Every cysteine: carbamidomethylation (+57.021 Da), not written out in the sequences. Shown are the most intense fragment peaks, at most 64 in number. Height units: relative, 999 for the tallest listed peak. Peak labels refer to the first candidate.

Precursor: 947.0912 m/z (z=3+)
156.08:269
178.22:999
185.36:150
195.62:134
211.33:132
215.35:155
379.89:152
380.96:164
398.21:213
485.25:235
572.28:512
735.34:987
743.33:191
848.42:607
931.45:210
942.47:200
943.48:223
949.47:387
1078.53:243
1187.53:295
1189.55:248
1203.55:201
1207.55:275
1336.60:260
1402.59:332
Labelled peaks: 156.08 (y1); 398.21 (y2); 485.25 (y3); 572.28 (y4); 735.34 (y5); 848.42 (y6); 949.47 (y7); 1078.53 (y8); 1207.55 (y9); 1336.60 (y10); 942.47 (b8); 1402.59 (b12); 931.45 (y7-H2O); 1189.55 (y9-H2O); 743.33 (b13-H2O^2)
Proposed sequence: SLLSHEFQDETDTEEETLYSSK[+114.0429]H
Chance of being right: 0.99
Molecular formula: C120H179N31O49 | Monoisotopic mass: 2838.2468 Da | Bonds covered: 12 of 22 | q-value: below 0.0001 | Protein's organism: Homo sapiens

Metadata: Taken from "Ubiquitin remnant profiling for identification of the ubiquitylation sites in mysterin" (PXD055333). The sample analysed here came from Homo sapiens. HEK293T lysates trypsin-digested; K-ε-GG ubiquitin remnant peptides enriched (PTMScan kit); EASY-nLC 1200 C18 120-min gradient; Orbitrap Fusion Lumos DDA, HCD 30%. Sample conditions: strain: HEK293T; material: cells; genotype: mysterin RING finger and RZ finger mutant (H4014N/H4509A) overexpression; extract: K-ε-GG ubiquitin remnant peptide enrichment. Protein cleavage by trypsin. Instrument: Orbitrap Fusion Lumos (fragmentation by HCD).